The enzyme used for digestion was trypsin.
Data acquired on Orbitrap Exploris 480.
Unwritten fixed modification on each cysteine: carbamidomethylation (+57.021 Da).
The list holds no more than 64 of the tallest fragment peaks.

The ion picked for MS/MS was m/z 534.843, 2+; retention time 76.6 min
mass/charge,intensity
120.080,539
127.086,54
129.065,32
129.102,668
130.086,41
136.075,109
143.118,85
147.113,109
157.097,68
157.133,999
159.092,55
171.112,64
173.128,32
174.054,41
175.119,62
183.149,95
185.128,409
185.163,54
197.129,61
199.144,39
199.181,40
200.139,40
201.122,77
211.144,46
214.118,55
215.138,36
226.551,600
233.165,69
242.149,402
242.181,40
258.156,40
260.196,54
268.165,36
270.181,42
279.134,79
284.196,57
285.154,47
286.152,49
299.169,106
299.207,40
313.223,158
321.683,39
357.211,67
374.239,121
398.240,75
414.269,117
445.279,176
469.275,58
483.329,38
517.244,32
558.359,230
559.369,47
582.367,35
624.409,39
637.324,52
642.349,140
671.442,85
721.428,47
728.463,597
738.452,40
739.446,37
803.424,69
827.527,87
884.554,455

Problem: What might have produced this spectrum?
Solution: ALGVGILANIK (secure)

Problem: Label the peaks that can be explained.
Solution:
- 147.113: y1
- 260.196: y2
- 374.239: y3
- 445.279: y4
- 558.359: y5
- 671.442: y6
- 728.463: y7
- 827.527: y8
- 414.269: y8(2+)
- 884.554: y9
- 185.128: b2
- 242.149: b3
- 398.240: b5
- 624.409: b7
- 129.102: y1-H2O
- 130.086: y1-NH3
- 357.211: y3-NH3
- 157.133: a2
- 143.118: int(LG-CO)
- 157.097: int(GV)
- 171.112: int(LG)
- 214.118: int(GVG)
- 270.181: int(LGV)
- 284.196: int(GIL)
- 299.169: int(LAN)

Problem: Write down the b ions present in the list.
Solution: b2, b3, b5 and b7.